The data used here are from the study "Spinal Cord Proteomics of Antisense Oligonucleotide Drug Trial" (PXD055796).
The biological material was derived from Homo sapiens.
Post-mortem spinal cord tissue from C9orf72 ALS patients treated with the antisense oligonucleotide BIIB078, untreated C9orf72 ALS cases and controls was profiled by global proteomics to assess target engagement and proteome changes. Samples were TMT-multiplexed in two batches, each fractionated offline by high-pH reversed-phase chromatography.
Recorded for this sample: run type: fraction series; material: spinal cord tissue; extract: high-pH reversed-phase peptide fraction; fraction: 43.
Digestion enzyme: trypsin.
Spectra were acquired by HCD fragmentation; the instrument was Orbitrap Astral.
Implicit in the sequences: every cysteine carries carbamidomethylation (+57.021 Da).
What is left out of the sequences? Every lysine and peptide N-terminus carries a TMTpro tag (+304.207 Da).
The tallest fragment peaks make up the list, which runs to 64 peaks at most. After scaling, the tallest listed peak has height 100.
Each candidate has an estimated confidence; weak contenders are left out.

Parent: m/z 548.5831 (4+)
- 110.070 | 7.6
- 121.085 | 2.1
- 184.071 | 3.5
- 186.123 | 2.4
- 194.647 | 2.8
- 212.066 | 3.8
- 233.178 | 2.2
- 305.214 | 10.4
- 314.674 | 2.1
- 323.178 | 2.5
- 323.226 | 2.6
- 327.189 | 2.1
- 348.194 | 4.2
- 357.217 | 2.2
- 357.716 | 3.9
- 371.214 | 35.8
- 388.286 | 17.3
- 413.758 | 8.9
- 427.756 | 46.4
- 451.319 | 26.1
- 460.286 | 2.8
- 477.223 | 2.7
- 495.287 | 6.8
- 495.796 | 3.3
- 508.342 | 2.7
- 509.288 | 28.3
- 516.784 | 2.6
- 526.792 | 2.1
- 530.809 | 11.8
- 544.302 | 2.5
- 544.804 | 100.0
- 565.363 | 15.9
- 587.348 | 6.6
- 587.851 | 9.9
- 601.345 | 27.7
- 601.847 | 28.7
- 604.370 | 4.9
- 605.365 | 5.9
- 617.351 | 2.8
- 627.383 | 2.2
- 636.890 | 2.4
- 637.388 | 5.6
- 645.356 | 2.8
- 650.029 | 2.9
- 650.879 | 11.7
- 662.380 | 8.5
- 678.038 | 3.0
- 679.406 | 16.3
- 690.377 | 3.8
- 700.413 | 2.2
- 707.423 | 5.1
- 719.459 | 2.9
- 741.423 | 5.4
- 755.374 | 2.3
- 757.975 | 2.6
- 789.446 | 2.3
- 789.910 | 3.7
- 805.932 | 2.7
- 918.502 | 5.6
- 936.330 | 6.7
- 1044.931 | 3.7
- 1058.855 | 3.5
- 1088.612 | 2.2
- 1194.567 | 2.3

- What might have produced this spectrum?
  GLQ[Deamidated]HLYALVLVNNK (prob. 95%)

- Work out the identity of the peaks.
  110.07 -> imm. H, 305.21 -> tag ion, 348.19 -> int(LYA), 371.21 -> b4(2+), 427.76 -> b5(2+), 451.32 -> y1, 509.29 -> b6(2+), 544.80 -> b7(2+), 565.36 -> y2, 601.35 -> b8(2+), 601.85 -> b8(2+) iso1, 650.88 -> b9(2+), 662.38 -> y3-NH3, 679.41 -> y3, 707.42 -> b10(2+), 741.42 -> b4, 1088.61 -> b7

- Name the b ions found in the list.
  b4, b5, b6, b7, b8, b9 and b10.

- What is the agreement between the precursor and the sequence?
  The error is +0.5 ppm, given a calculated m/z of 548.5828.

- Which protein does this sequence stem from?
  Biglycan (BGN, P21810), residues 112 to 125.